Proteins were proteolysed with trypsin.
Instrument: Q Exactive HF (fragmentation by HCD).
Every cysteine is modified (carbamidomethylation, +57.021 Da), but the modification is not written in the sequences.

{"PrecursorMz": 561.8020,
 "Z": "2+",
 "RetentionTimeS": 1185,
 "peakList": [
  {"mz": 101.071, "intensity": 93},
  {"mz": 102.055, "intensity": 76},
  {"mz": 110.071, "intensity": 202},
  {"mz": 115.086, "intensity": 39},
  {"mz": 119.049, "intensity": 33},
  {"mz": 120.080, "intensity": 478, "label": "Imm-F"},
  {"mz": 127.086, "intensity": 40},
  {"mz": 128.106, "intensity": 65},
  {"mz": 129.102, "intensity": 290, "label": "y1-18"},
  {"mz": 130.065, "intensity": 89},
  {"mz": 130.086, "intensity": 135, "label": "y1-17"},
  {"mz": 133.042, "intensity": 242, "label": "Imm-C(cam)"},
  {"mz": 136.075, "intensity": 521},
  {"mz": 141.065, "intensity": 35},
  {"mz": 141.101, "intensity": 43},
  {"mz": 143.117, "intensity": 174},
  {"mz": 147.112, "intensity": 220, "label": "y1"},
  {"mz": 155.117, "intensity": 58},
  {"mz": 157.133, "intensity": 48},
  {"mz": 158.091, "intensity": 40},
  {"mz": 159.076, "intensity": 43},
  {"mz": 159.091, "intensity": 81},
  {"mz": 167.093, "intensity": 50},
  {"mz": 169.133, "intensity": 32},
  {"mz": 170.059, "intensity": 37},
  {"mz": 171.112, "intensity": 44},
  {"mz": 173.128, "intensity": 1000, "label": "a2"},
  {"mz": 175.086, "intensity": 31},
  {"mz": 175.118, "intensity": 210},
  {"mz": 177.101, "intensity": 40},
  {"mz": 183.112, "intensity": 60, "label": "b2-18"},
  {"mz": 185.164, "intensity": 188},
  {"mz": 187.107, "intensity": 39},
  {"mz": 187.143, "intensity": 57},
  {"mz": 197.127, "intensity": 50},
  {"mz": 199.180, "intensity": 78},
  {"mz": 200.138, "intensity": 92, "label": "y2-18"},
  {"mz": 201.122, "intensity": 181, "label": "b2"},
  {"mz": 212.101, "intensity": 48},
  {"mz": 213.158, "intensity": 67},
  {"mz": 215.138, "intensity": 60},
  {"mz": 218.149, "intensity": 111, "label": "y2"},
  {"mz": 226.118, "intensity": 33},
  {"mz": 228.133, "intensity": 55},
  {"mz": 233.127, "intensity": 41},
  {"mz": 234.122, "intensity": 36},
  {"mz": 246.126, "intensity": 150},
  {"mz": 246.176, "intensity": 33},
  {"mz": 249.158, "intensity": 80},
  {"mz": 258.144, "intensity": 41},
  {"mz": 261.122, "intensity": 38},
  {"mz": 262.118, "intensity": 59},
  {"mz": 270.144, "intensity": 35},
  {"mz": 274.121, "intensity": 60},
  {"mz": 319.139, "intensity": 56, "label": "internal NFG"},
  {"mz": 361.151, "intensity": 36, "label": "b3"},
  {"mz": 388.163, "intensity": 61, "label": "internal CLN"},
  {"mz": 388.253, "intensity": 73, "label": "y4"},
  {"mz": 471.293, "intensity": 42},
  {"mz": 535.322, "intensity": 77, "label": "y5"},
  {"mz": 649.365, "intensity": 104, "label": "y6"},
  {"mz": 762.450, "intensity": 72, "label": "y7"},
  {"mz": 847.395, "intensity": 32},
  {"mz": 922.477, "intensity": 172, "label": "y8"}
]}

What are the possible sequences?
1. SICLNFGIAK (confidence 0.99)

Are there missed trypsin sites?
None.